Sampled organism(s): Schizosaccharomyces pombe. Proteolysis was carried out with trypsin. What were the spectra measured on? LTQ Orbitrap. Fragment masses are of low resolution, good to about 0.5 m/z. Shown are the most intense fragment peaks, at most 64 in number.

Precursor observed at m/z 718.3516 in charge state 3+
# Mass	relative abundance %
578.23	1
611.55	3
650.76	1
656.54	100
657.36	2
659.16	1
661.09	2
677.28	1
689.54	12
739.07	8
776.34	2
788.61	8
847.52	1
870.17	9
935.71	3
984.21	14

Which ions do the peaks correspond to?
611.55: y10++, 661.09: y11++, 689.54: y12++, 739.07: y13++, 788.61: y14++, 870.17: y15++, 935.71: y16++, 984.21: y17++, 656.54: y17+++, 578.23: b5

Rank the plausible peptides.
DAPMYVVGVNEEKFNPSEK (99%)

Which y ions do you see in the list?
y10, y11, y12, y13, y14, y15, y16 and y17.

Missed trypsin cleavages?
The number of missed sites is 1: after K13.

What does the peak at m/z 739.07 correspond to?
You are looking at y13++ at m/z 739.07, which corresponds to the last 13 residues (VGVNEEKFNPSEK), charge 2+.